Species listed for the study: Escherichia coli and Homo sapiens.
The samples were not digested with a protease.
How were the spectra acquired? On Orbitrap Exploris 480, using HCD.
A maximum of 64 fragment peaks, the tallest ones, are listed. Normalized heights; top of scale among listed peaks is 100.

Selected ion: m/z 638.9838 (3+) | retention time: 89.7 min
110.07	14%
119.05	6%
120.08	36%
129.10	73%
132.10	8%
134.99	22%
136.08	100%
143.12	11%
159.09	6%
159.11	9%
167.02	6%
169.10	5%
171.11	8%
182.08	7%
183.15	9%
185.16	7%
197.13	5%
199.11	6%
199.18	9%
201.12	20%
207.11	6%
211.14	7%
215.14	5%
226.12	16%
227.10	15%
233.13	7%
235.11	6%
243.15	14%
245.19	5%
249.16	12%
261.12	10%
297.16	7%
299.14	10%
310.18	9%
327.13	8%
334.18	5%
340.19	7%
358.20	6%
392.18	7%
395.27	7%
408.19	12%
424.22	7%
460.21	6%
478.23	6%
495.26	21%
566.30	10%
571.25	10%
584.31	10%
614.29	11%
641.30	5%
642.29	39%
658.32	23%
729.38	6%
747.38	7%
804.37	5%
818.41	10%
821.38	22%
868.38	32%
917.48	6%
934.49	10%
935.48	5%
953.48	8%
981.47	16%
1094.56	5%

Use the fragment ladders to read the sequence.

At charge 3+, a precursor m/z of 638.9838 gives a neutral mass of 1913.930 Da.

y series, read from the C-terminus, starting from water plus a proton (19.018):
y1 182.08: +163.06 = Y
y2 310.18: +128.10 = K
y3 424.22: +114.04 = N
y4 495.26: +71.04 = A
y5 658.32: +163.06 = Y
y6 821.38: +163.06 = Y
From the end of the y ladder to the whole peptide (MH+): 1093.56 = an unresolved gap

The b ions, taken from the N-terminus, build up from a proton (1.007):
b2 261.12: +260.11 = tentatively L/I + M(+15.99), or P + Y, order unknown
b3 408.19: +147.07 = F
b4 571.25: +163.06 = Y
b5 642.29: +71.04 = A
b7 868.38: +226.09 = tentatively E + P, order unknown
b8 981.47: +113.09 = L/I
b9 1094.56: +113.09 = L/I

Putting the steps together: [260.11]FYA[226.09]LLYYANKY. This is not a full sequence. I and L are not distinguished.

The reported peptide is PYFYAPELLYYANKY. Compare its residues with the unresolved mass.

Gap 260.11 -> PY (260.116)
Gap 226.09 -> PE (226.095)
Its calculated mass is 1913.924 Da, and the precursor gives 1913.930.

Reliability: confident, 99%
Annotated peaks: {"imm Y": 136.08, "b(5)": 642.29, "imm F": 120.08, "b(7)": 868.38, "y(5)": 658.32, "y(6)": 821.38, "y(4)": 495.26, "b(8)": 981.47, "int PE": 227.10, "int NK": 243.15, "b(3)": 408.19, "a(5)": 614.29, "b(2)": 261.12, "b(4)": 571.25, "int YY-28": 299.14, "y(2)": 310.18, "a(8)": 953.48, "int YY": 327.13, "a(2)": 233.13, "int PEL": 340.19, "y(1)": 182.08, "y(3)": 424.22, "int YA": 235.11, "int PE-28": 199.11, "y(4)-17": 478.23, "int YA-28": 207.11, "y(5)-17": 641.30, "b(9)": 1094.56, "int AP": 169.10}